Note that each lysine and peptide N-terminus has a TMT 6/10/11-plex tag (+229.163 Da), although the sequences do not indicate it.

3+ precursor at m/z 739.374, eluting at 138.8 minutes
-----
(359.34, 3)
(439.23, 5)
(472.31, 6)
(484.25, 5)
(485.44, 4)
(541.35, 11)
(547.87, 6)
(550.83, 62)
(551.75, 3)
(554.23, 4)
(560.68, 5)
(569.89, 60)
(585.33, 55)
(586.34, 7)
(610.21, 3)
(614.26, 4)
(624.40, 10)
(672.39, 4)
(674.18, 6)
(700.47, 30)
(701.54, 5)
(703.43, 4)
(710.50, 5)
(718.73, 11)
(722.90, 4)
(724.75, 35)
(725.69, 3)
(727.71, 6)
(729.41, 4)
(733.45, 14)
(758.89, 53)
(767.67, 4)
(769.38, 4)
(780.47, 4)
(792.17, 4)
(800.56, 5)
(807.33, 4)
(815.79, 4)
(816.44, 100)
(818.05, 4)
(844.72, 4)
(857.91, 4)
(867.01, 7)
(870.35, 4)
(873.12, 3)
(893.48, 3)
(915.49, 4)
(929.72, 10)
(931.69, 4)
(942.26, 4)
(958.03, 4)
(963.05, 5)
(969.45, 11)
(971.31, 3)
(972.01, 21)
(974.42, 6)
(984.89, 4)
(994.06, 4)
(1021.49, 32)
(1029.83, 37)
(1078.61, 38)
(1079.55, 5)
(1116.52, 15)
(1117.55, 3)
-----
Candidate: ELLSQYDFPGDDTPIVR, carrying a sodium ion in place of a proton (+21.982 Da) at an undetermined site [0.90]
Neutral mass: 2215.100 Da
Interpreted peaks: 816.44 = y14++ or b12++; 585.33 = y5 or b3; 758.89 = b11++; 1021.49 = b16++; 700.47 = y6; 972.01 = b15++; 1116.52 = y10; 733.45 = precursor-H2O+++; 969.45 = y9; 624.40 = b8++; 929.72 = y16++; 472.31 = b2; 484.25 = y4; 800.56 = b5; 701.54 = y6 iso1; 672.39 = b4; 1117.55 = y10 iso1

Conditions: Enzyme: trypsin. The instrument was Orbitrap Fusion Lumos, and the fragmentation method was CID. Fragment masses are of low resolution, good to about 0.5 m/z.